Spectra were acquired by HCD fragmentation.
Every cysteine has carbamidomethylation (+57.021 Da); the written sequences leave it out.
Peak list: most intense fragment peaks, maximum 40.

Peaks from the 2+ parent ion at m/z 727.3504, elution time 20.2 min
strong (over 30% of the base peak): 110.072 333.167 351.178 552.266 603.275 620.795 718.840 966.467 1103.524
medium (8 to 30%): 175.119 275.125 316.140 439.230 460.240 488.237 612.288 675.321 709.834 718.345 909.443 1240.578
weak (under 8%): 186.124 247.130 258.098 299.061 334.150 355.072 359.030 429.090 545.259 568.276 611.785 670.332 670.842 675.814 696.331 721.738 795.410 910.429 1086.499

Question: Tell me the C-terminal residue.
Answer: Arginine, i.e. R.

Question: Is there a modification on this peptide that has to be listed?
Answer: No.

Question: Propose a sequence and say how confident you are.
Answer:
1) NVHHGNVQETYR	0.99

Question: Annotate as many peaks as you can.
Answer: imm H at 110.07, y1 at 175.12, a2 at 186.12, int(HH-CO) at 247.13, int(HH) at 275.13, b3-H2O at 333.17, b3-NH3 at 334.15, b3 at 351.18, y3 at 439.23, a4 at 460.24, b4 at 488.24, b5 at 545.26, y9^2 at 552.27, y4 at 568.28, y10-H2O^2 at 611.79, y10-NH3^2 at 612.29, y10^2 at 620.80, y11^2 at 670.33, y5 at 696.33, p-H2O^2 at 718.35, p-NH3^2 at 718.84, y7 at 909.44, y8 at 966.47, y9-NH3 at 1086.50, y9 at 1103.52, y10 at 1240.58

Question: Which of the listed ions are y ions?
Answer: y1, y3, y4, y5, y7, y8, y9, y10 and y11.